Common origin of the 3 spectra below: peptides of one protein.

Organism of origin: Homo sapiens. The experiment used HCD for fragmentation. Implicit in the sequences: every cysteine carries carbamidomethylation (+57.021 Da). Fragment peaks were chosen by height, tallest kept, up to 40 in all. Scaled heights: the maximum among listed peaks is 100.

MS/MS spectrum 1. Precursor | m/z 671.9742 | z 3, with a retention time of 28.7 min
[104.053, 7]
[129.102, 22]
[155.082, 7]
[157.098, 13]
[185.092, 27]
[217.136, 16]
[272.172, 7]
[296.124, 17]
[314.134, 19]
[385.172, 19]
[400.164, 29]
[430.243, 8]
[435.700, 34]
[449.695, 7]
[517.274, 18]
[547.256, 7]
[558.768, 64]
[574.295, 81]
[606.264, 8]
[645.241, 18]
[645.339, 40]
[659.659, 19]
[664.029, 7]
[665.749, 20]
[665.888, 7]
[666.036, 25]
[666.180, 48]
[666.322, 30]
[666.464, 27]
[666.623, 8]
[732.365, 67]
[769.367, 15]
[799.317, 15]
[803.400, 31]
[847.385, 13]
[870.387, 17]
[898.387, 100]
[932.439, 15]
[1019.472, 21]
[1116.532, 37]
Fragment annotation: {"y2+": 272.17, "y4+": 430.24, "y5+": 517.27, "y6+": 574.30, "y7+": 645.34, "y8+": 732.37, "y9+": 803.40, "y10+": 932.44, "y11+": 1019.47, "y12+": 1116.53, "y12++": 558.77, "b2+": 185.09, "b5+": 645.24, "b7+": 799.32, "b7++": 400.16, "b8+": 898.39, "b8++": 449.70, "b11++": 606.26, "a2+": 157.10, "PG internal": 155.08, "PSE-H2O internal": 296.12, "PSE internal": 314.13, "PSEA internal": 385.17}
Candidate: PSYHCPGVPSEASAGSGTPR
Chance of being right: 99%

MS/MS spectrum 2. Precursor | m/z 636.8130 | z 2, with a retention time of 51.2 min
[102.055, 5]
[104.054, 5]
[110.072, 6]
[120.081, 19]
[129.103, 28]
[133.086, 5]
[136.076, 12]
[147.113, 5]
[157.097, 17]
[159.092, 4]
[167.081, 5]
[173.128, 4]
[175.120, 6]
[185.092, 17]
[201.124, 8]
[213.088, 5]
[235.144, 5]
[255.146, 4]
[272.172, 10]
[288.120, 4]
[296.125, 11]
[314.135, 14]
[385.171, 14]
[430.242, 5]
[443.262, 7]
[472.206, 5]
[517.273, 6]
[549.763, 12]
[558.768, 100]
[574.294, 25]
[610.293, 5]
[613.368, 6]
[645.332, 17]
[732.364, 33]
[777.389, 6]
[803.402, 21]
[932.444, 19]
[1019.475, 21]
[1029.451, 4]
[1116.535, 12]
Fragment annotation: {"y1+": 175.12, "y2+": 272.17, "y4+": 430.24, "y5+": 517.27, "y6+": 574.29, "y7+": 645.33, "y8+": 732.36, "y9+": 803.40, "y10+": 932.44, "y11+": 1019.48, "y12+": 1116.54, "y12++": 558.77, "b2+": 157.10, "y2-NH3+": 255.15, "y12-H2O++": 549.76, "a2+": 129.10, "PS-H2O internal": 167.08, "PS internal": 185.09, "SEA internal": 288.12, "PSE-H2O internal": 296.13, "PSE internal": 314.14, "PSEA internal": 385.17, "PSEAS internal": 472.21, "imm E": 102.06}
Candidate: GVPSEASAGSGTPR
Chance of being right: 99%

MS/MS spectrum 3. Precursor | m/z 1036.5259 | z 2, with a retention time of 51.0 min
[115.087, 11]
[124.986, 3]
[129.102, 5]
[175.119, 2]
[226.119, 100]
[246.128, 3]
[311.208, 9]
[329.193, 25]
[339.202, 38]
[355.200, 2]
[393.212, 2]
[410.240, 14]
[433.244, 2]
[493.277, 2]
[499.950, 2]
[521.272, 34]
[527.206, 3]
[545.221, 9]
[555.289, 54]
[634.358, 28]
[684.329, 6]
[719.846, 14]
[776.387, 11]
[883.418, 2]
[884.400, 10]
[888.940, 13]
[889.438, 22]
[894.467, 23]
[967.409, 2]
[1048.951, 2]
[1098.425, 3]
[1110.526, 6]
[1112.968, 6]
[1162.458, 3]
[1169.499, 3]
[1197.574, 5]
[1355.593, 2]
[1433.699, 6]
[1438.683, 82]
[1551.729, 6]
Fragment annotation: {"y1+": 175.12, "y3+": 329.19, "y5+": 555.29, "y6+": 684.33, "y8+": 894.47, "y11+": 1197.57, "y14+": 1438.68, "y14++": 719.85, "y15++": 776.39, "y17++": 888.94, "b4+": 393.21, "b5+": 521.27, "b6+": 634.36, "a5+": 493.28, "PQ internal": 226.12, "LPQ internal": 339.20, "LPGS internal": 355.20, "ALPQ internal": 410.24, "PGSSSE internal": 545.22, "y17++ iso1": 889.44}
Candidate: [Gln->pyro-Glu]-QALPQLPGSSSEPLEPEPGR
Chance of being right: 90%

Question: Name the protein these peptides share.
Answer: Prolyl hydroxylase EGLN2 (EGLN2, Q96KS0).

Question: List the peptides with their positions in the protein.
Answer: QALPQLPGSSSEPLEPEPGR (12-31), PSYHCPGVPSEASAGSGTPR (46-65), GVPSEASAGSGTPR (52-65).

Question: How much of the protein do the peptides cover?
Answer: 40 of 407 residues covered (10%).